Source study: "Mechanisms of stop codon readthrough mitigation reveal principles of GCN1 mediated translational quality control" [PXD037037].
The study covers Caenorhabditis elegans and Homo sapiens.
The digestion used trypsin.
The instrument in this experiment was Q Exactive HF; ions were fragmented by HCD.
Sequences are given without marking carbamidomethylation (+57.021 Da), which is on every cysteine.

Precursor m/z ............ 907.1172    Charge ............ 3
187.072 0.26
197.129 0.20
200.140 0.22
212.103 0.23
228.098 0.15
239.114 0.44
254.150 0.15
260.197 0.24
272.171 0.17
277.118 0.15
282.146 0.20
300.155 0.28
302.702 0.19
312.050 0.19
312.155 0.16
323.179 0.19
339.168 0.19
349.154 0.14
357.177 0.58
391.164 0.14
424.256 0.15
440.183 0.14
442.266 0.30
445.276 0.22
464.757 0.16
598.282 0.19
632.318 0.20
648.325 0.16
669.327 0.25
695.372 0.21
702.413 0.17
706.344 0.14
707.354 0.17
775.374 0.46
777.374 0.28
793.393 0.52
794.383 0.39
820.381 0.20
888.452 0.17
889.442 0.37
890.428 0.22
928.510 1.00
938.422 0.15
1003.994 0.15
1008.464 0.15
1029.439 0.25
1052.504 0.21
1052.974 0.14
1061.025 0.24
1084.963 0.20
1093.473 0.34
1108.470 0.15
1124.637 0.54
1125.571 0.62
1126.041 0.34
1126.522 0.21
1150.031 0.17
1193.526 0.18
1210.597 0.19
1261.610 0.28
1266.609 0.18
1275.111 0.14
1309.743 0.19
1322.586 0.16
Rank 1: GIEGIENEDNW(ox)HGKPVPEGTVNAIK, less likely, 30%; or GIEGIENEDNWH(ox)GKPVPEGTVNAIK, less likely, 5%; or other, more likely than not, 65%
Fragment ions for the leading candidate: y2 (260.197), b3-H2O (282.146), b3 (300.155), HGK internal (323.179), b4-H2O (339.168), b4 (357.177), y4 (445.276), y9^2 (464.757), PEGTVN internal (598.282), y7 (702.413), y9 (928.510), y18^2 (1003.994), y19-NH3^2 (1052.504), y19^2 (1061.025), y11 (1124.637), y22^2 (1210.597), y23-NH3^2 (1266.609), y23^2 (1275.111), y13 (1309.743)